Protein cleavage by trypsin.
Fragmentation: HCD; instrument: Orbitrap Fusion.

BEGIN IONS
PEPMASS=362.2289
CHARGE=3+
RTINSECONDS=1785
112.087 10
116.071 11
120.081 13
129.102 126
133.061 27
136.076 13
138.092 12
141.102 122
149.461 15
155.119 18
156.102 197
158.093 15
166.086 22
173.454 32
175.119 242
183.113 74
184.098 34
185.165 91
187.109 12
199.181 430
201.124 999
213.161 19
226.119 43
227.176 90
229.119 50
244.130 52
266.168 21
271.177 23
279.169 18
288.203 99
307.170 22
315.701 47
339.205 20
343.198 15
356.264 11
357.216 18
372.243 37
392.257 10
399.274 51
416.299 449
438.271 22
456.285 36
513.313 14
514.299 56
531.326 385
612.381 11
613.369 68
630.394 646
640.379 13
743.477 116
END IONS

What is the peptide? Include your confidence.
DILIVDKLR
Match probability: 99%

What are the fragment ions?
112.087 (immonium R-NH3), 158.093 (y1-NH3), 175.119 (y1), 185.165 (int IV-CO), 199.181 (int IL-CO), 201.124 (a2), 213.161 (int IV), 227.176 (int IL), 229.119 (b2), 244.130 (int DK), 266.168 (y4^2), 271.177 (y2-NH3), 288.203 (y2), 315.701 (y5^2), 343.198 (int VDK), 357.216 (int DKL), 372.243 (y6^2), 399.274 (y3-NH3), 416.299 (y3), 456.285 (int IVDK), 513.313 (y4-H2O), 514.299 (y4-NH3), 531.326 (y4), 612.381 (y5-H2O), 613.369 (y5-NH3), 630.394 (y5), 743.477 (y6)

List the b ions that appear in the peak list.
b2.

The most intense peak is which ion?
The signal at m/z 201.124 corresponds to a2, namely the first 2 residues (DI), charge 1+, minus CO.

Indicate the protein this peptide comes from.
ADP-L-glycero-D-manno-heptose-6-epimerase (hldD, Q8RIA5), residues 26 to 34.